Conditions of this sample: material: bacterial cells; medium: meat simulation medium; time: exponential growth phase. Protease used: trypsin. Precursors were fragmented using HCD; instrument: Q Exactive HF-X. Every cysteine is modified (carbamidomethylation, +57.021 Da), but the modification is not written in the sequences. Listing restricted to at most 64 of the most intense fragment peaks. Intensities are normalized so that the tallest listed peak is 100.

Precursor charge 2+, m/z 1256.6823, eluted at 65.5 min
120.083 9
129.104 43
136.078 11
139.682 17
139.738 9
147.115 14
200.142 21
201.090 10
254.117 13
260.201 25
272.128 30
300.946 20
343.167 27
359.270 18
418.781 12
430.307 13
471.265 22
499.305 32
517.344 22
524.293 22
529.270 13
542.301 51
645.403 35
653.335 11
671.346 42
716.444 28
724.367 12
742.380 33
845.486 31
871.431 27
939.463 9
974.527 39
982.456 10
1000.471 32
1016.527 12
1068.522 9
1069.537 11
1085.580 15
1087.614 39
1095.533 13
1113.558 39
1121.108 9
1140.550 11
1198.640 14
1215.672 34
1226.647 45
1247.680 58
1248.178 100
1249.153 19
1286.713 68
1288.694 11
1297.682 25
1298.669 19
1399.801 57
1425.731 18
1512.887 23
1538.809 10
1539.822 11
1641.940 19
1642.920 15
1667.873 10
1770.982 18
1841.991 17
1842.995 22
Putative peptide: EAAAKAEAEEILAQLEEAGASAVIK, probability 99%
Modifications: none
Formula: C108H182N28O40
Precursor error: +17.2 ppm
Cleavages seen: 22 of 24
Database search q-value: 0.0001
Source protein: Large ribosomal subunit protein bL12 (rplL, A0A1D2L462)
Residues: 96-120
Neutral mass: 2511.350 Da
Order not fixed by the main ion series: E1-A2, G19-A20
Marked peaks:
| m/z | ion |
|---|---|
| 147.115 | y1 |
| 260.201 | y2 |
| 359.270 | y3 |
| 430.307 | y4 |
| 517.344 | y5 |
| 645.403 | y7 |
| 716.444 | y8 |
| 845.486 | y9 |
| 974.527 | y10 |
| 1087.614 | y11 |
| 1215.672 | y12 |
| 1286.713 | y13 |
| 1399.801 | y14 |
| 1512.887 | y15 |
| 1641.940 | y16 |
| 1770.982 | y17 |
| 1841.991 | y18 |
| 1121.108 | y22(2+) |
| 201.090 | b2 |
| 272.128 | b3 |
| 343.167 | b4 |
| 471.265 | b5 |
| 542.301 | b6 |
| 671.346 | b7 |
| 742.380 | b8 |
| 871.431 | b9 |
| 1000.471 | b10 |
| 1113.558 | b11 |
| 1226.647 | b12 |
| 1297.682 | b13 |
| 1425.731 | b14 |
| 1667.873 | b16 |
| 129.104 | y1-18 |
| 1198.640 | y12-17 |
| 254.117 | b3-18 |
| 524.293 | b6-18 |
| 653.335 | b7-18 |
| 724.367 | b8-18 |
| 982.456 | b10-18 |
| 1247.680 | precursor-18(2+) |
| 1248.178 | precursor-17(2+) |
| 200.142 | internal AK |
| 1842.995 | y18 13C |